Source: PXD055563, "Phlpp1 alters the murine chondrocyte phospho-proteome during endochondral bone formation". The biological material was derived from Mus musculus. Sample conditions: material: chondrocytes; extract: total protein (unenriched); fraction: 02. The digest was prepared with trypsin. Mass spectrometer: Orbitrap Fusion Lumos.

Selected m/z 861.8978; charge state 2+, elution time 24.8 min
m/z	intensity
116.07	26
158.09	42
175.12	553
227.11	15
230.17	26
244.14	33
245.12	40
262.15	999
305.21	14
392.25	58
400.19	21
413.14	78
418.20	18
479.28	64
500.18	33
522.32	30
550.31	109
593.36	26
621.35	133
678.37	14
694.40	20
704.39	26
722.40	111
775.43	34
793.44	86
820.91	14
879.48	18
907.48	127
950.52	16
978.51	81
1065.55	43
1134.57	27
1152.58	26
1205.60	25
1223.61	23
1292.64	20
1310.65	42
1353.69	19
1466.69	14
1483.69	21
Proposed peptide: [TMTpro]-SSAATANASSASC[Trioxidation]SR, probability 0.90
Mods: a TMTpro tag on the N-terminus and trioxidation on C13 | Molecular formula: C58[13C]7H112N20[15N]2O30S | Calculated monoisotopic mass: 1721.7811 Da | Precursor error: -0.0 ppm | Cleavages seen: 14 of 14 | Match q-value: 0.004 | Neutral mass: 1721.781 Da | Residues whose order the peaks leave open: none
Ions assigned: y1-NH3 at 158.09 | y1 at 175.12 | y2-H2O at 244.14 | y2-NH3 at 245.12 | y2 at 262.15 | tag ion at 305.21 | b1 at 392.25 | y3 at 413.14 | b2 at 479.28 | y4 at 500.18 | a3 at 522.32 | b3 at 550.31 | a4 at 593.36 | b4 at 621.35 | a5 at 694.40 | b5-H2O at 704.39 | b5 at 722.40 | b6-H2O at 775.43 | b6 at 793.44 | a7 at 879.48 | b7 at 907.48 | a8 at 950.52 | b8 at 978.51 | b9 at 1065.55 | b10-H2O at 1134.57 | b10 at 1152.58 | b11-H2O at 1205.60 | b11 at 1223.61 | b12-H2O at 1292.64 | b12 at 1310.65